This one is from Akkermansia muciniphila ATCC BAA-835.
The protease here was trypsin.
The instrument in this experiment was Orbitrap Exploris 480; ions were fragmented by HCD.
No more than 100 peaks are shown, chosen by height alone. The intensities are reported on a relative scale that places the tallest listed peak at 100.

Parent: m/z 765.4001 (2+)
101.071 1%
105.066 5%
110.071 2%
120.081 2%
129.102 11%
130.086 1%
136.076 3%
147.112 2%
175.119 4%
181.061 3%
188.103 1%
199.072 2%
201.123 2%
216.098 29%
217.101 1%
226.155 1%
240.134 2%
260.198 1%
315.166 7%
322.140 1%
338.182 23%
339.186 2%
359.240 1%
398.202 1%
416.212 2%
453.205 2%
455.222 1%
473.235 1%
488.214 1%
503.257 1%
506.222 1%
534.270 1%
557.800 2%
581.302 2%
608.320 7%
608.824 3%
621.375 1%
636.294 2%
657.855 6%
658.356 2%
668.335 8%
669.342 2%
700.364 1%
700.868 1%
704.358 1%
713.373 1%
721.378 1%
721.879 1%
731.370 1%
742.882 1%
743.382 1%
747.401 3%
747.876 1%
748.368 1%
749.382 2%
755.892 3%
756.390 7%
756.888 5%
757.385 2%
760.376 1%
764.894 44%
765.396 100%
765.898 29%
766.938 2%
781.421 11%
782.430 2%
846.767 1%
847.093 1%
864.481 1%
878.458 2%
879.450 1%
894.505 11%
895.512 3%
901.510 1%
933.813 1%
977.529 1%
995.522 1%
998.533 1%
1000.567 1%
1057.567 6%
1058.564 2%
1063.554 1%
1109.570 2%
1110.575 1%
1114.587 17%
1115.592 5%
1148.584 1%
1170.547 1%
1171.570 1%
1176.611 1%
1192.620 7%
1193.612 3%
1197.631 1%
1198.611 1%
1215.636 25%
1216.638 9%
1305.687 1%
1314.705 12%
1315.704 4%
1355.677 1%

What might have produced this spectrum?
SQVTGYLLSKDYR
How sure: 99%
Alternative assignments: -

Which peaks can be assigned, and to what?
175.119 (y1) | 338.182 (y2) | 453.205 (y3) | 581.302 (y4) | 668.335 (y5) | 781.421 (y6) | 894.505 (y7) | 1057.567 (y8) | 1114.587 (y9) | 557.800 (y9++) | 1215.636 (y10) | 608.320 (y10++) | 1314.705 (y11) | 657.855 (y11++) | 721.879 (y12++) | 216.098 (b2) | 315.166 (b3) | 416.212 (b4) | 473.235 (b5) | 636.294 (b6) | 749.382 (b7) | 1192.620 (b11) | 1355.677 (b12) | 1197.631 (y10-H2O) | 1198.611 (y10-NH3) | 713.373 (y12-NH3++) | 199.072 (b2-NH3) | 398.202 (b4-H2O) | 455.222 (b5-H2O) | 731.370 (b7-H2O) | 188.103 (a2) | 756.390 (precursor-H2O++) | 765.396 (precursor++) | 201.123 (internal VT) | 322.140 (internal TGY) | 101.071 (imm(Q)) | 136.076 (imm(Y)) | 217.101 (b2 isotope) | 339.186 (y2 isotope) | 608.824 (y10++ isotope) | 658.356 (y11++ isotope) | 669.342 (y5 isotope) | 756.888 (precursor-H2O++ isotope) | 757.385 (precursor-H2O++ 2nd isotope) | 765.898 (precursor++ isotope) | 782.430 (y6 isotope) | 895.512 (y7 isotope) | 1058.564 (y8 isotope) | 1115.592 (y9 isotope) | 1216.638 (y10 isotope) | 1315.704 (y11 isotope)

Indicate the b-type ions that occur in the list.
b2, b3, b4, b5, b6, b7, b11 and b12.

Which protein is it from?
Efflux transporter, RND family, MFP subunit (Amuc_2041, B2UP80), residues 72 to 84.